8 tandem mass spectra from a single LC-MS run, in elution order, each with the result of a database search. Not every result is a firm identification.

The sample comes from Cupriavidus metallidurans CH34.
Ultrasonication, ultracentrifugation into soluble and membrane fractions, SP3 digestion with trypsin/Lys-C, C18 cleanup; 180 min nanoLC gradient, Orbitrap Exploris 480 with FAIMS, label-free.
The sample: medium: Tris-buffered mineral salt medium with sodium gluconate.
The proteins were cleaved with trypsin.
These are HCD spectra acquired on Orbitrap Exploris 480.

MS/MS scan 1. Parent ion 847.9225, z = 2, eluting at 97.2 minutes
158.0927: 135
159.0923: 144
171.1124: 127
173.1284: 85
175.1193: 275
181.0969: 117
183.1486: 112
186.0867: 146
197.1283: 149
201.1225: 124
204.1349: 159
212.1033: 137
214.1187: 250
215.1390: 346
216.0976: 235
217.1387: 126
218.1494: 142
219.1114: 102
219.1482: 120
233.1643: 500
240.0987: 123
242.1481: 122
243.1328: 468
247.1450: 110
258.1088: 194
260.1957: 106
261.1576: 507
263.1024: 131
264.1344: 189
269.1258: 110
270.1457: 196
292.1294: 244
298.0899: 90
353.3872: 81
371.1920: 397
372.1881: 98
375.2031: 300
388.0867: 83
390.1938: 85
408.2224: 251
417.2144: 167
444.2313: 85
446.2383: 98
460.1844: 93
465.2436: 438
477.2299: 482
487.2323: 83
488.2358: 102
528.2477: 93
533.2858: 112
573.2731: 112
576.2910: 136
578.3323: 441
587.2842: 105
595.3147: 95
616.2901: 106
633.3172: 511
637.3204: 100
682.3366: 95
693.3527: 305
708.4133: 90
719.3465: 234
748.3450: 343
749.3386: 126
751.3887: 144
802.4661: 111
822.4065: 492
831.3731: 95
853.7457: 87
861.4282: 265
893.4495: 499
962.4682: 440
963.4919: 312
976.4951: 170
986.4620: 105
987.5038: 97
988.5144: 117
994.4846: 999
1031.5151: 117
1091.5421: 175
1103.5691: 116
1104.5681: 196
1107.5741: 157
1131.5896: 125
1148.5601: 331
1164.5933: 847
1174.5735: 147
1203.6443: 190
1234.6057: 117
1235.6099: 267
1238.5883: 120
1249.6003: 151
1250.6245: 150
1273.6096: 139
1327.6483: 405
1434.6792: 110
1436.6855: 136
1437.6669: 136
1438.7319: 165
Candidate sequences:
1) IFNATWTIDGVSQDK	99%
Identified fragments:
- 633.3172: y6
- 261.1576: b2
- 233.1643: a2
- 477.2299: y4
- 962.4682: y9
- 748.3450: y7
- 1148.5601: y10
- 375.2031: b3
- 861.4282: y8
- 1249.6003: y11
- 159.0923: imm(W)
- 576.2910: y5
- 1434.6792: y13
- 616.2901: y6-NH3
- 372.1881: y3-H2O
- 446.2383: b4
- 390.1938: y3

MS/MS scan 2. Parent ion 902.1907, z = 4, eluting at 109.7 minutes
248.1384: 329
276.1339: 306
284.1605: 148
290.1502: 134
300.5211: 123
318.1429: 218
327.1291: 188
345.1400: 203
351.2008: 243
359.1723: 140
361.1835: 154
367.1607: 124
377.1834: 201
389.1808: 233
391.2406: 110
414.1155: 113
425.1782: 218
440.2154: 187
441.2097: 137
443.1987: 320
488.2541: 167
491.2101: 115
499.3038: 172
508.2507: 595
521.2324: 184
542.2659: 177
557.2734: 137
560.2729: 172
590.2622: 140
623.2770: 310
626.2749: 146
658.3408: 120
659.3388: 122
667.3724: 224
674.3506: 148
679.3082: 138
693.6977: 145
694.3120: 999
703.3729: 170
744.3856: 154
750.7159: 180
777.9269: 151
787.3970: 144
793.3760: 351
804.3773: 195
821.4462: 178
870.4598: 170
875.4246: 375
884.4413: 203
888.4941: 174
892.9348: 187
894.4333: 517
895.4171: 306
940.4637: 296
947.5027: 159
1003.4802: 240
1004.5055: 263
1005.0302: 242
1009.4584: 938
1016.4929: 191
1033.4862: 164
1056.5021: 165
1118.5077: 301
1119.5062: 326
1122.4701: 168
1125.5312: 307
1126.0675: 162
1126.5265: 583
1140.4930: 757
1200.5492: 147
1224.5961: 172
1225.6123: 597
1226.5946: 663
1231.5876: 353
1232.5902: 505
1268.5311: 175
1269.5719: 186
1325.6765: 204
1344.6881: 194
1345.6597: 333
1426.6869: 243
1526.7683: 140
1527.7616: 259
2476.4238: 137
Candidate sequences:
1) VPGYASVTLSTKPGPVSPPGDATSAQMDTVADFADR	90%
Identified fragments:
- 694.3120: y6
- 1009.4584: y9
- 1140.4930: y10
- 508.2507: y4
- 894.4333: y8
- 793.3760: y7
- 623.2770: y5
- 1004.5055: b21^2+
- 351.2008: PGPV internal
- 389.1808: PGYA internal
- 318.1429: PGY internal
- 345.1400: GDAT internal
- 821.4462: b17^2+
- 888.4941: b9
- 870.4598: b9-H2O
- 1122.4701: y10-H2O
- 488.2541: b5
- 361.1835: y3
- 777.9269: b16^2+
- 284.1605: PVS internal
- 674.3506: b7
- 626.2749: y11-NH3^2+
- 557.2734: b6-H2O
- 290.1502: y2
- 367.1607: PPGD internal

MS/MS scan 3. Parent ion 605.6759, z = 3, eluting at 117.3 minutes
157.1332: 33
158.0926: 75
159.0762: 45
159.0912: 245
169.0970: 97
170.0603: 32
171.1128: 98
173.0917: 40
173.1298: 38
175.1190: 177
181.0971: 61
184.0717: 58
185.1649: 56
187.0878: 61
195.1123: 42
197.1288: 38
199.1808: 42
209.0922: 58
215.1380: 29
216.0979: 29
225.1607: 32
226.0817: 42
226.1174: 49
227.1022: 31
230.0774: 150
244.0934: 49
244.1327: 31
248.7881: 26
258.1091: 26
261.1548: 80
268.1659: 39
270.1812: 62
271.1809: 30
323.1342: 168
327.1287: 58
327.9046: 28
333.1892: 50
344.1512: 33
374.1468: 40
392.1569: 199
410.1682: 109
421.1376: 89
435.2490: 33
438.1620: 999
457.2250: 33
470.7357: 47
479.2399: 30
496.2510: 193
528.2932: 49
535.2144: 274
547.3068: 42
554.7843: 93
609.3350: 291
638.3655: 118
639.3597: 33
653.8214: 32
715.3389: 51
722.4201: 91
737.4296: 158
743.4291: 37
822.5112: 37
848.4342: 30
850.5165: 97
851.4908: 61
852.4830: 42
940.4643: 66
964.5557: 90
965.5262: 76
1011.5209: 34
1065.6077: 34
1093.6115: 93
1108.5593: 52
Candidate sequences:
1) GLVRPDVLNELIYTGR	99%
Identified fragments:
- 609.3350: y5
- 496.2510: y4
- 175.1190: y1
- 737.4296: b7
- 638.3655: b6
- 171.1128: b2
- 850.5165: b8
- 722.4201: y6
- 964.5557: b9
- 158.0926: y1-NH3
- 270.1812: b3
- 333.1892: y3
- 547.3068: b10^2+

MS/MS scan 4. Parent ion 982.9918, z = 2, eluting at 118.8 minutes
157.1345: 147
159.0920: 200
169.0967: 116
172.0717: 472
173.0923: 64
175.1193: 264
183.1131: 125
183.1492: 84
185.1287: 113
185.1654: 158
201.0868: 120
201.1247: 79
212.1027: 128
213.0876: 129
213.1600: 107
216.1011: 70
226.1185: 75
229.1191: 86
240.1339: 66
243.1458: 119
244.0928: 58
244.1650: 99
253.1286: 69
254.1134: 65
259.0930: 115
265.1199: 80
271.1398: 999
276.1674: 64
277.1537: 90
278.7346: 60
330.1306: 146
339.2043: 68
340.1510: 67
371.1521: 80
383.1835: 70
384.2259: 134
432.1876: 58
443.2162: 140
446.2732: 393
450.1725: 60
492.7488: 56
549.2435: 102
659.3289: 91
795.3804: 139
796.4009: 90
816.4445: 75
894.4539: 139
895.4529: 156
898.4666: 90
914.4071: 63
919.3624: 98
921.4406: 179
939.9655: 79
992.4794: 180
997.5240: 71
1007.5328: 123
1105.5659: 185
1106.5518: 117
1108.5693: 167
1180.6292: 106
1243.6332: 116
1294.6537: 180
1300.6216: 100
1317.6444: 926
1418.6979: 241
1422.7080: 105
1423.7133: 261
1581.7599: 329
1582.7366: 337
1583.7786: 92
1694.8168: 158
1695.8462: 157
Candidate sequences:
1) NGVIYTPDLASC[+57.0215]LDGITR	99%
Identified fragments:
- 271.1398: b3
- 1317.6444: y12
- 172.0717: b2
- 446.2732: y4
- 1581.7599: y14
- 175.1193: y1
- 1418.6979: y13
- 1105.5659: y10
- 992.4794: y9
- 921.4406: y8
- 185.1654: VI-CO internal
- 157.1345: LA-CO internal
- 384.2259: b4
- 213.0876: PD internal
- 243.1458: a3
- 185.1287: LA internal
- 213.1600: VI internal
- 1300.6216: y12-NH3
- 659.3289: y12^2+
- 277.1537: IY internal
- 229.1191: DL internal
- 265.1199: YT internal
- 201.1247: DL-CO internal
- 253.1286: b3-H2O
- 254.1134: b3-NH3
- 276.1674: y2

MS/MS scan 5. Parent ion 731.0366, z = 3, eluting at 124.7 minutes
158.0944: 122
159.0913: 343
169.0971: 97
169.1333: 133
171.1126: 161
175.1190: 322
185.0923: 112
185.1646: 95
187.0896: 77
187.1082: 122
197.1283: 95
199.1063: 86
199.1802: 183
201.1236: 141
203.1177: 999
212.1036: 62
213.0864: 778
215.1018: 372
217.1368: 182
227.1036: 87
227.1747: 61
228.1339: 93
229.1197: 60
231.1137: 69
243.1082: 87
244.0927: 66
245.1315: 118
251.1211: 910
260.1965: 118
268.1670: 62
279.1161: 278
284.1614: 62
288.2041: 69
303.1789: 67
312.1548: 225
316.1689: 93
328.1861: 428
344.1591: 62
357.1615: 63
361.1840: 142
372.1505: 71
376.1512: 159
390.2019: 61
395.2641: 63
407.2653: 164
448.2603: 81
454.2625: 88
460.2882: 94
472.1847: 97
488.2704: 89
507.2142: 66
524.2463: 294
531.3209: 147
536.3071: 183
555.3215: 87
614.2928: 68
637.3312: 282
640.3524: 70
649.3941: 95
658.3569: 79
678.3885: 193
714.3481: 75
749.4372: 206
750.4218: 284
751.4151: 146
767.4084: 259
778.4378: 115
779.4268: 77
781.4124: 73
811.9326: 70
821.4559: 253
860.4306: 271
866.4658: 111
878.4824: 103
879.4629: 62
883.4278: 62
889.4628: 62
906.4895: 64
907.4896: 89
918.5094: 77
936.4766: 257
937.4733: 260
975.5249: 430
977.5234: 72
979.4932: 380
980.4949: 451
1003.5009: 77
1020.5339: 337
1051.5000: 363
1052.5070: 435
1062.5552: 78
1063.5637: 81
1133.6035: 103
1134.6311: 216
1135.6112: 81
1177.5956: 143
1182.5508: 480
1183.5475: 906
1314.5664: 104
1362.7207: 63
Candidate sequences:
1) MLAAGLTPMQDSPEAFATAIR	90%
Identified fragments:
- 975.5249: y9
- 175.1190: y1
- 749.4372: y7
- 678.3885: y6
- 217.1368: a2
- 531.3209: y5
- 1177.5956: y11
- 158.0944: y1-NH3
- 245.1315: b2
- 878.4824: y8
- 460.2882: y4
- 316.1689: b3
- 488.2704: y9^2+
- 1063.5637: y10 M+1
- 658.3569: b7
- 1062.5552: y10
- 640.3524: b7-H2O
- 288.2041: y2
Looks chimeric with: VDLLNQEIEFLK (2+, m/z 730.90): b2 215.1018, y2 260.1965, b3 328.1861, y3 407.2653, y4 536.3071, y5 649.3941, y6 778.4378, y7 906.4895, y8 1020.5339

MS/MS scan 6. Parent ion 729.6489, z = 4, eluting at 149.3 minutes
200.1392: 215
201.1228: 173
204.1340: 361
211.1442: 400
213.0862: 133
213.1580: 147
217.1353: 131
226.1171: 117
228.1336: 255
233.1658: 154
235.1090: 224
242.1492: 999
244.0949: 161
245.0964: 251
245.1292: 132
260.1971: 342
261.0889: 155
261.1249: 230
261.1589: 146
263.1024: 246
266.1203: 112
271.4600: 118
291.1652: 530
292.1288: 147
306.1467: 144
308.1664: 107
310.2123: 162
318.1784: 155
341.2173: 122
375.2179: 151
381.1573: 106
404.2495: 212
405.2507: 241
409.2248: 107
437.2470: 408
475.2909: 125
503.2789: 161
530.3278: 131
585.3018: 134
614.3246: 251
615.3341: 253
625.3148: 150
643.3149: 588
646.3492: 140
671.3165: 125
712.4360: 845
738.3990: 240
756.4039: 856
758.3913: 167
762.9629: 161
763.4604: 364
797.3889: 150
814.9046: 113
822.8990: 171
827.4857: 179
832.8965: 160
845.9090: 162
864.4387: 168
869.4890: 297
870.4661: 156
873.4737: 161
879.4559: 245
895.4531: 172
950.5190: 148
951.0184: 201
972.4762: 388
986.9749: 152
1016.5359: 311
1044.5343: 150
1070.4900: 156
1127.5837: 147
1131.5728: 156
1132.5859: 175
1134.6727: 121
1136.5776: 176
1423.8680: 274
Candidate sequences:
1) HTGISFLLFDMETPGVSTRPIVLISGK	90%
Identified fragments:
- 756.4039: b7
- 712.4360: y14^2+
- 643.3149: b6
- 291.1652: y3
- 204.1340: y2
- 869.4890: b8
- 1423.8680: y14
- 738.3990: b7-H2O
- 404.2495: y4
- 951.0184: y18^2+ M+1
- 827.4857: y16^2+
- 1132.5859: b10 M+1
- 864.4387: b16-H2O^2+
- 310.2123: PIV internal
- 762.9629: y15^2+
- 1131.5728: b10
- 625.3148: b6-H2O
- 950.5190: y18^2+
- 475.2909: y14^3+
- 814.9046: b15-H2O^2+
- 409.2248: b4

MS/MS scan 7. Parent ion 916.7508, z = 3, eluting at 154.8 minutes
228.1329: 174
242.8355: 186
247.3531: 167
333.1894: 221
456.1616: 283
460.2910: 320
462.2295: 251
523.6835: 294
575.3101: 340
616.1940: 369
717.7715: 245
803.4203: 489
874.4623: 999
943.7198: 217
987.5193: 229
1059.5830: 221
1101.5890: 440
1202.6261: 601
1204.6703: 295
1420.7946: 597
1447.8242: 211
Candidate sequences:
1) SC[+57.0215]AHC[+57.0215]PWM[+15.9949]AMNALTNLAEVLETGR	75%
2) SC[+57.0215]AHC[+57.0215]PWMAM[+15.9949]NALTNLAEVLETGR	15%
Identified fragments for the first candidate:
- 874.4623: y8
- 1202.6261: y11
- 803.4203: y7
- 1101.5890: y10
- 616.1940: b5
- 575.3101: y5
- 523.6835: b8^2+
- 456.1616: b4
- 462.2295: y4
- 333.1894: y3
- 228.1329: NL internal

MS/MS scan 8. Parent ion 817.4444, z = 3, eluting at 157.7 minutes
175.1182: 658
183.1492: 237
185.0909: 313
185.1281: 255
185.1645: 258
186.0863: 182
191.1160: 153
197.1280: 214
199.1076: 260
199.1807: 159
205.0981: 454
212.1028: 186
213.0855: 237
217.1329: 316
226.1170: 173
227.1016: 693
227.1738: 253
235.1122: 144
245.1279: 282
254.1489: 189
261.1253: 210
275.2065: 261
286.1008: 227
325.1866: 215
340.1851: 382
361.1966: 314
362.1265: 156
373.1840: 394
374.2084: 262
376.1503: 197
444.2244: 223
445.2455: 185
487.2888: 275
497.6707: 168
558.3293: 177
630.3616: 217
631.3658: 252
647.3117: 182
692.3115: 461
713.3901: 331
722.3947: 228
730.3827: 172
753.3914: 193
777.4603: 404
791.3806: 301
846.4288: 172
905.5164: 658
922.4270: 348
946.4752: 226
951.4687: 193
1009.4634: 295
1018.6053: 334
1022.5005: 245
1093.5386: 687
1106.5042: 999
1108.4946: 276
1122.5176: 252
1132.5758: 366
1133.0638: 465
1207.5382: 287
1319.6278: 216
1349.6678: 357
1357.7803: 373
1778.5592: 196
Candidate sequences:
1) VLGAHLMDNAAPEIIQTFAVALR	90%
Identified fragments:
- 1093.5386: b11
- 905.5164: y8
- 175.1182: y1
- 777.4603: y7
- 340.1851: PEI internal
- 1357.7803: y12
- 1018.6053: y9
- 185.1645: a2
- 1022.5005: b10
- 722.3947: b7
- 1319.6278: b13
- 951.4687: b9
Looks chimeric with: ILM[+15.9949]LAGDFAEDYETMVPFQALQMVGHTVHAVC[+57.0215]PDKK (5+, m/z 816.40): b2 227.1738, y2 275.2065, b3 374.2084, y4 487.2888, b5 558.3293, y5 647.3117